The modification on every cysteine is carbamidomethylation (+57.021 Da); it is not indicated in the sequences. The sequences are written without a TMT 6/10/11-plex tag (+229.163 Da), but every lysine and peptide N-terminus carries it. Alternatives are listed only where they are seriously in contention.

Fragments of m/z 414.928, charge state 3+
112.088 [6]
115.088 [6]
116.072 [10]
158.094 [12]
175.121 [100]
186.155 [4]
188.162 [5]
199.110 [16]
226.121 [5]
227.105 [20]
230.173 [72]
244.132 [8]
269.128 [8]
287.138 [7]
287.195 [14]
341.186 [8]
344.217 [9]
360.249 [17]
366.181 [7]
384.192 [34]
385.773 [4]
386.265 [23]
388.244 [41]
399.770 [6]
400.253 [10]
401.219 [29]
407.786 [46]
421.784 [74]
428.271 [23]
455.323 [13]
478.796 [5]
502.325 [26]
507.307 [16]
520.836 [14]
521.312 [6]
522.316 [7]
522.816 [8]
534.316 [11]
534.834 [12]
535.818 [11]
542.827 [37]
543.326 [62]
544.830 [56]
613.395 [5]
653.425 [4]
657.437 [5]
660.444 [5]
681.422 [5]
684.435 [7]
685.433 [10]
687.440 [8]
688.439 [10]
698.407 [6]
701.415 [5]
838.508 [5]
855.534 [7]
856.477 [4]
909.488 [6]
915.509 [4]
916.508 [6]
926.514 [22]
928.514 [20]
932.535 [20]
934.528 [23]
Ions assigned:
y1 +R 175.121
y3 +PE 401.219
y5 +PK 855.534
y5 2+ 428.271
y6 2+ +T 478.796
b1 +G 287.195
b2 +T 388.244
b4 2+ +PK 421.784
b6 2+ +PE 534.834
y1-NH3 158.094
y2-NH3 287.138
y3-NH3 384.192
y5-NH3 838.508
a2 360.249
internal TPKP 653.425
internal PKPE 681.422
R-NH3 immonium 112.088
intact tag 230.173
Candidates:
1) GTPKPER (prob. 0.85)
Modifications: only the fixed ones
Calculated mass: 1241.7498 Da
Bond coverage: 4 of 6
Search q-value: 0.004
Protein: NADH-quinone oxidoreductase subunit D (nuoD, Q24UB8)
Protein positions: 322-328
Taxon: Desulfitobacterium hafniense
Order taken from the database: P3-K4, P5-E6

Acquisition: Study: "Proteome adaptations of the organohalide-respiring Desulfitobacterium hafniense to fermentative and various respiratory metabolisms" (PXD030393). Sample organism: Desulfitobacterium hafniense DCB-2. The sample: strain: DCB-2; material: cells; extract: OFF-Gel peptide fraction; fraction: 12. The proteins were cleaved with trypsin. Acquired on Orbitrap Fusion Lumos with HCD.